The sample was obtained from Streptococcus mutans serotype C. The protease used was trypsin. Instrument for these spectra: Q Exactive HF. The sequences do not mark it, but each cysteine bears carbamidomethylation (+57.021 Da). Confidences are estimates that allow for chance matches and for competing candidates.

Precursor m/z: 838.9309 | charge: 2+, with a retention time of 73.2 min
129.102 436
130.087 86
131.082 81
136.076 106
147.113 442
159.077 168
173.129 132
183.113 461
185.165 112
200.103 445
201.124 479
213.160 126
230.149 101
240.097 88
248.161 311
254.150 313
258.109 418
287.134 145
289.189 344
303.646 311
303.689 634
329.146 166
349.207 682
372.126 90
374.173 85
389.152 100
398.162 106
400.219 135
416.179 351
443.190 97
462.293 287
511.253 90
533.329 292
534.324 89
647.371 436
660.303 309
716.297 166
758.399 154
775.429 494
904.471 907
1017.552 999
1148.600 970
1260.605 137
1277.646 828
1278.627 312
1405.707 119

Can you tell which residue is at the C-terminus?
Lysine, written K.

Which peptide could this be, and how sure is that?
ISAQEMLEQNALTTK (secure)

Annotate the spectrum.
129.102 (y1-H2O), 130.087 (y1-NH3), 131.082 (int SA-CO), 147.113 (y1), 159.077 (int SA), 173.129 (a2), 183.113 (b2-H2O), 200.103 (int AQ), 201.124 (b2), 230.149 (y2-H2O), 240.097 (int QE-H2O), 248.161 (y2), 254.150 (b3-H2O), 258.109 (int QE), 287.134 (int SAQ), 329.146 (int AQE), 349.207 (y3), 374.173 (int EML), 389.152 (int QEM), 400.219 (b4), 416.179 (int SAQE), 443.190 (int EQNA), 462.293 (y4), 511.253 (b5-H2O), 533.329 (y5), 647.371 (y6), 660.303 (b6), 758.399 (y7-NH3), 775.429 (y7), 904.471 (y8), 1017.552 (y9), 1148.600 (y10), 1260.605 (y11-NH3), 1277.646 (y11), 1405.707 (y12)

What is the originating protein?
RNA-binding protein KhpB (khpB, A0AAX1K0E5), residues 122 to 136.

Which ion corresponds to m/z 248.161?
Peak m/z 248.161 -> y2: the last 2 residues (TK), charge 1+.

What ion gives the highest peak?
It is y9 at m/z 1017.552: the last 9 residues (LEQNALTTK), charge 1+.